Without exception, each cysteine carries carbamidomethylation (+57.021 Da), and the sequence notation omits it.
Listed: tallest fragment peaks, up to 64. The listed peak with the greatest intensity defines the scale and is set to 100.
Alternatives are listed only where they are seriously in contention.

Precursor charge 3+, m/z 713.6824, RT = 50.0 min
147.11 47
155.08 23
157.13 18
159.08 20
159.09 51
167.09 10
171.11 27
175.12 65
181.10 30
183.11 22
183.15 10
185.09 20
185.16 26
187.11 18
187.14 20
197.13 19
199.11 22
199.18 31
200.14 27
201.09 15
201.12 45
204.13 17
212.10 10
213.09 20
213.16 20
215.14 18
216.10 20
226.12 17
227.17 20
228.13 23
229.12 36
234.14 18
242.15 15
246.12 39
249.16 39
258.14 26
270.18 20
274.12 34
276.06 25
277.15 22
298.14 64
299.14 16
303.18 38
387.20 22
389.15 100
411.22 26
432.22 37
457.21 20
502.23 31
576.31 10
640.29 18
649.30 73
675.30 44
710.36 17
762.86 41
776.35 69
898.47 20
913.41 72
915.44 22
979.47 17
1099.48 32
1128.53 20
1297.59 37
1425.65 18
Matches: {"LDCLIVGAPTWHTGADEQR": 0.99}
Modifications: only the fixed ones
Mass error: +1.8 ppm
Matched intensity: 64%
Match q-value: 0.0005
Protein's organism: Phaeodactylum tricornutum
Precursor neutral mass: 2138.025 Da
Order not fixed by the main ion series: L1-D2, G7-A8, P9-T10, G14-D16
Fragment annotation:
175.12  y1
303.18  y2
432.22  y3
675.30  y6
776.35  y7
913.41  y8
457.21  y8++
1099.48  y9
1297.59  y11
649.30  y11++
1425.65  y13
762.86  y14++
229.12  b2
389.15  b3
502.23  b4
640.29  y11-H2O++
201.12  a2
159.08  int. TG
171.11  int. PT-CO
181.10  int. PT-H2O
185.16  int. IV-CO
199.11  int. PT
199.18  int. LI-CO
213.16  int. IV
226.12  int. GAP
227.17  int. LI
228.13  int. VGA
246.12  int. CL-CO
270.18  int. IVG
274.12  int. CL
276.06  int. DC
387.20  int. CLI
159.09  imm W

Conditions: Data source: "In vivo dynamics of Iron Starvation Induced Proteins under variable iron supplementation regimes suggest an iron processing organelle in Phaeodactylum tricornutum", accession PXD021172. The sample under study is from Phaeodactylum tricornutum. Conditions of this sample: material: cells. Digestion protease: trypsin. What were the spectra measured on? Q Exactive Plus.